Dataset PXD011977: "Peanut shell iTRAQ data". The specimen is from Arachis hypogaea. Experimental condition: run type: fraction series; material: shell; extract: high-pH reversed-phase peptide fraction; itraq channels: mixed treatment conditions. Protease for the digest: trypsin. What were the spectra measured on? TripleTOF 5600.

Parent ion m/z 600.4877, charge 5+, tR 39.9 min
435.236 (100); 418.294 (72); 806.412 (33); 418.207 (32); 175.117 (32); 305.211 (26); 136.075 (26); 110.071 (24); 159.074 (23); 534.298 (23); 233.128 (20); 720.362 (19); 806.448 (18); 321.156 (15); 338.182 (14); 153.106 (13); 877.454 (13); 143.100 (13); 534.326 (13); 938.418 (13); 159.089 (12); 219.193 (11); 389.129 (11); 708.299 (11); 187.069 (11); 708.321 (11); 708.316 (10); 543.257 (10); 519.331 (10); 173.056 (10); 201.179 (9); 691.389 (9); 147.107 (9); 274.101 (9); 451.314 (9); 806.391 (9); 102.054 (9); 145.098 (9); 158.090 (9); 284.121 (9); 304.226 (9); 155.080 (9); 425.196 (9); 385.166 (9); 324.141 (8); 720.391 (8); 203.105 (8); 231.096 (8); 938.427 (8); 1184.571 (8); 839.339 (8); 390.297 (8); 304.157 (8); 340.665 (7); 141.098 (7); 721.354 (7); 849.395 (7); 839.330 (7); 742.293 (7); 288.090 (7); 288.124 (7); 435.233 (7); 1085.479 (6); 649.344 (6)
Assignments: y1 (175.117), y2 (338.182), y3 (435.236), y4 (534.298), y6 (720.362), y7 (849.395), y10 (1184.571), b1 (418.294), b2 (519.331), b4 (691.389), b5 (806.412), b6 (877.454), y1-NH3 (158.090), y2-NH3 (321.156), y3-NH3 (418.207), a1 (390.297), internal PG (155.080), internal TG (159.074), internal GD (173.056), internal DA (187.069), internal ET (231.096), internal TGD (274.101), internal DAP (284.121), internal WH (324.141), internal PGET (385.166), internal TGDD (389.129), immonium E (102.054), immonium H (110.071), immonium Y (136.075), immonium W (159.089), cleaved tag (305.211)
Peptide matches:
1. [iTRAQ8plex]-ITGDDAPGETWHMVFSTEGEVPYR - 90%
Calculated monoisotopic mass: 2997.4121 Da; Error: -3.3 ppm; Explained intensity: 66%; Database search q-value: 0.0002; Order taken from the database: G3-D4, P7-V14, F15-T17, G19-E20